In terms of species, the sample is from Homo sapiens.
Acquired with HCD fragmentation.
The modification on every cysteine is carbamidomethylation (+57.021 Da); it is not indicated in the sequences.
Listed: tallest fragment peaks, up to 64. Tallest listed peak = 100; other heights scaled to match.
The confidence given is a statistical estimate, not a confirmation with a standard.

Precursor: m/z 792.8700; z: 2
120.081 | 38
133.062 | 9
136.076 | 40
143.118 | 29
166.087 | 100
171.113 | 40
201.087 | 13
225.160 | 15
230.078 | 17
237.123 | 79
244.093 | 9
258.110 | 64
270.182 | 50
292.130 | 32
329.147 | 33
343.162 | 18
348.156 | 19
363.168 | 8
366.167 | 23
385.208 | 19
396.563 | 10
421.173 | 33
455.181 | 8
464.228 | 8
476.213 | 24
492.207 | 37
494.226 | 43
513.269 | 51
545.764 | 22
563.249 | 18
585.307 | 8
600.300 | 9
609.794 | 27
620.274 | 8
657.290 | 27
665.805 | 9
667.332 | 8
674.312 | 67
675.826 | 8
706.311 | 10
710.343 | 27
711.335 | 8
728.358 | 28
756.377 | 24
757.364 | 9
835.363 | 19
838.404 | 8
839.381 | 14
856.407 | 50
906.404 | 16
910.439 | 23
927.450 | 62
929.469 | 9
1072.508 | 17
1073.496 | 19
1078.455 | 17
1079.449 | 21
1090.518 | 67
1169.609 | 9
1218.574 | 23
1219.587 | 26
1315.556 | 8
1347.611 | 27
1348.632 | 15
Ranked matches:
1. GIVDQSQQAYQEAF at M+1, very likely
Calculated monoisotopic mass: 1582.7264 Da
Explained intensity: 70%
Cleavages seen: 11 of 13
Taxon: Homo sapiens
Stretches of unproven order: G1-I2, Q8-A9
Fragment matches: y1 (166.087), y2 (237.123), y3 (366.167), y4 (494.226), y5 (657.290), b2 (171.113), b3 (270.182), b4 (385.208), b5 (513.269), b6 (600.300), b7 (728.358), b9 (927.450), b10 (1090.518), b11 (1218.574), b12 (1347.611), y3-H2O (348.156), y4-H2O (476.213), b7-H2O (710.343), b7-NH3 (711.335), b8-H2O (838.404), b10-H2O (1072.508), b10-NH3 (1073.496), a2 (143.118), int EA (201.087), int DQ (244.093), int QE (258.110), int YQ (292.130), int QEA (329.147), int VDQ (343.162), int QAY (363.168), int YQE (421.173), int AYQE (492.207), immonium F (120.081), immonium Y (136.076), b11 iso1 (1219.587)